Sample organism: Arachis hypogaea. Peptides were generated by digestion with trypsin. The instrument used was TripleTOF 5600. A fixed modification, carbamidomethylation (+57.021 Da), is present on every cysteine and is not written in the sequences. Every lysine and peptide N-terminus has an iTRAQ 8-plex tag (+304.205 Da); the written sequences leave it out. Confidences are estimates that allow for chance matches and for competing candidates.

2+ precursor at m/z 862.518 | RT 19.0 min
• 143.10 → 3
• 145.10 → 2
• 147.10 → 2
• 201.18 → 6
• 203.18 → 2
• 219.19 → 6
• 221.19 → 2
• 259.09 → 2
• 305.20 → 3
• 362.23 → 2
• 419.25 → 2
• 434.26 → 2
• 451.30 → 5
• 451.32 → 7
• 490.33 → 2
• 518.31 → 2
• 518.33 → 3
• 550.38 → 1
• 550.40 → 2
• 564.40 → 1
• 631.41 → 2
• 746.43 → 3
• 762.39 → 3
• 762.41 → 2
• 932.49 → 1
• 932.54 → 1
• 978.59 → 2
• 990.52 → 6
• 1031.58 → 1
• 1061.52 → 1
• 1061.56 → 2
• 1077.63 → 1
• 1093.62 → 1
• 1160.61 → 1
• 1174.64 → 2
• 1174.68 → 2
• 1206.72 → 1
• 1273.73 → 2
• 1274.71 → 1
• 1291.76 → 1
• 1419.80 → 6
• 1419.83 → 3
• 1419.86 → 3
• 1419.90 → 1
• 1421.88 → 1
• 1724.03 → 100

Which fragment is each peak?
p 1724.03 | y1 451.32 | b7 990.52 | b3 518.33 | b5 746.43 | b10 1273.73 | b2 419.25 | y6 978.59 | b9 1174.64 | a3 490.33 | b4 631.41 | b1 362.23 | b8 1061.56 | y2 550.40 | y8 1206.72 | y7 1093.62

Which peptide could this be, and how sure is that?
* GGVIDEDALVK (confident, 99%)

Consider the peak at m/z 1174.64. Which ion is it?
At m/z 1174.64 the ion is b9, which denotes the first 9 residues (GGVIDEDAL), charge 1+.

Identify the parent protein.
D-3-phosphoglycerate dehydrogenase (Ahy_B04g068939, A0A444ZB77), residues 318 to 328 (not unique: other genes encoding it, 2).

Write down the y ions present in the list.
y1, y2, y6, y7 and y8.

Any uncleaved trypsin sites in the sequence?
There are none.